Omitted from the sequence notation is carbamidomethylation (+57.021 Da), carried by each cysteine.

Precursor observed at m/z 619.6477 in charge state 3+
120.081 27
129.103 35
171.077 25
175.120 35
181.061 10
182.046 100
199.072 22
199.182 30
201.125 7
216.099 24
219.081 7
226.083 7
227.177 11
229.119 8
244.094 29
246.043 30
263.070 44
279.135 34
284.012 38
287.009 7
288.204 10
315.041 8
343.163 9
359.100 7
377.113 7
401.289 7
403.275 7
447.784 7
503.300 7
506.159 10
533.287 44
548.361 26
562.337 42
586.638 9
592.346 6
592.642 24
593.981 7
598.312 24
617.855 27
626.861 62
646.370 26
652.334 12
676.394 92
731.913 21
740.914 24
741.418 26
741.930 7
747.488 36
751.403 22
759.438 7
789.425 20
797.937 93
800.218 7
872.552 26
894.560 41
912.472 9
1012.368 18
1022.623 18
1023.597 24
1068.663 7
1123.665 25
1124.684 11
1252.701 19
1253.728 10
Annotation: 175.120 [y1], 288.204 [y2], 401.289 [y3], 548.361 [y4], 747.488 [y6], 894.560 [y7], 447.784 [y7++], 1022.623 [y8], 1123.665 [y9], 562.337 [y9++], 1252.701 [y10], 626.861 [y10++], 676.394 [y11++], 740.914 [y12++], 797.937 [y13++], 263.070 [b2], 377.113 [b3], 506.159 [b4], 503.300 [y8-NH3++], 617.855 [y10-H2O++], 731.913 [y12-H2O++], 789.425 [y13-NH3++], 199.072 [b2-CH4SO], 359.100 [b3-H2O], 598.312 [parent-CH4SO+++], 199.182 [int LI-CO], 201.125 [int EV-CO], 216.099 [int NE-CO], 226.083 [int NE-H2O], 227.177 [int LI], 229.119 [int EV], 244.094 [int NE], 343.163 [int NEV], 120.081 [F immonium], 741.418 [y12++ isotope]
Ranking:
1. DM[Oxidation]NEVETQFKAFLIR (confidence 0.99)
PTMs: oxidation on M2 | Mass error: +4.0 ppm | Bond coverage: 12 of 14 | From protein: Endoplasmic reticulum aminopeptidase 1 (ERAP1, Q9NZ08) | Residues: 691-705 | Organism: Homo sapiens | Measured neutral mass: 1855.921 Da | Order not fixed by the main ion series: D1-M2, K10-A11

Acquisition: The biological source of the sample is Homo sapiens. The sample was digested using trypsin. Dissociation method: HCD.